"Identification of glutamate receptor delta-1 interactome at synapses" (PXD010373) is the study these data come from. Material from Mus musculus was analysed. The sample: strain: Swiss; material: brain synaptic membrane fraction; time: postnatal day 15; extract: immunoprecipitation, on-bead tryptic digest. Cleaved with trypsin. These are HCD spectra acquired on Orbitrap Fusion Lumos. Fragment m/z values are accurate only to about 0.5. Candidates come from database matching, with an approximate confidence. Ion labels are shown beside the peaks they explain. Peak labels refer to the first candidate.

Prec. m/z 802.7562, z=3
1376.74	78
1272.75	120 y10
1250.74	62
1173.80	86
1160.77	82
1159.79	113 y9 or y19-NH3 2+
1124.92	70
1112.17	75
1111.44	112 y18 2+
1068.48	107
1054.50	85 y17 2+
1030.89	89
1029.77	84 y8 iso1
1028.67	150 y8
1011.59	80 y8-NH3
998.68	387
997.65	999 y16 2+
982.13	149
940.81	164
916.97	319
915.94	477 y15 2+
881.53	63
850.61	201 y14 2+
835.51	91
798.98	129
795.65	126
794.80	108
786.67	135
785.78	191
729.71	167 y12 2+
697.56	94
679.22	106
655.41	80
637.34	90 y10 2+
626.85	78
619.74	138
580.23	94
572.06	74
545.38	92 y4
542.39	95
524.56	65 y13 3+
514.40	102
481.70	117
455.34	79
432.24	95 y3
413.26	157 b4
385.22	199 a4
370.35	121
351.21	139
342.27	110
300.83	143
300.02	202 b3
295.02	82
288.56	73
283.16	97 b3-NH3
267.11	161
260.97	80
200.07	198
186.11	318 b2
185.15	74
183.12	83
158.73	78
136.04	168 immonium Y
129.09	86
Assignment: ANNLYMELNALMLQLELKER
Reliability: 99%
Mods: none
Calculated monoisotopic mass: 2405.2447 Da
Precursor error: +0.9 ppm
Explained intensity: 45%
Cleavages seen: 11 of 19
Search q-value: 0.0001
Protein match: Mitogen-activated protein kinase kinase kinase 12 (Map3k12, Q60700)
Residues: 469-488
Protein's organism: Mus musculus
Order not shown by the fragments: A1-N2, N9-A10, L11-M12, L13-E16, K18-R20